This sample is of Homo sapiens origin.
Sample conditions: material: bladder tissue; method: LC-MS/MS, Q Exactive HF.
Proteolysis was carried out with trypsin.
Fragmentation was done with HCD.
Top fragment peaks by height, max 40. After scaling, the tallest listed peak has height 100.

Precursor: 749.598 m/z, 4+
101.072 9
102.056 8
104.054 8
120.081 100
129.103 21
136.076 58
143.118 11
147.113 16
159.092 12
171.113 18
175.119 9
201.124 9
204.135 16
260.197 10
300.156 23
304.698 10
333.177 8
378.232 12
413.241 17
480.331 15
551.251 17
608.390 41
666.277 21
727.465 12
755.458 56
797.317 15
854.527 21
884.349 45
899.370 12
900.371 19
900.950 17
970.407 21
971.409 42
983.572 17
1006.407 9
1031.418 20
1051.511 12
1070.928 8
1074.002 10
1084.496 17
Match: RPIIQFVESGDDKNSNYFSMDSMEGK via the M+1 peak - 90%
Monoisotopic mass: 2993.3535 Da
Intensity explained: 72%
Cleavages seen: 14 of 25
Protein match: Tripartite motif-containing protein 29 (TRIM29, Q14134)
Residues: 77-102
Species: Homo sapiens
Order not shown by the fragments: R1-I4, S9-N16, S22-M23
Fragment matches: 101.072 -> immonium Q; 102.056 -> immonium E; 104.054 -> immonium M; 120.081 -> immonium F; 129.103 -> y1-H2O; 136.076 -> immonium Y; 147.113 -> y1; 175.119 -> b3-H2O^2; 204.135 -> y2; 304.698 -> b5^2; 333.177 -> y3; 378.232 -> b6^2; 480.331 -> b4; 551.251 -> y5; 608.390 -> b5; 666.277 -> y6; 727.465 -> a6; 755.458 -> b6; 797.317 -> y7; 854.527 -> b7; 884.349 -> y8; 900.950 -> b16^2; 983.572 -> b8; 1006.407 -> y18^2; 1031.418 -> y9; 1070.928 -> y19^2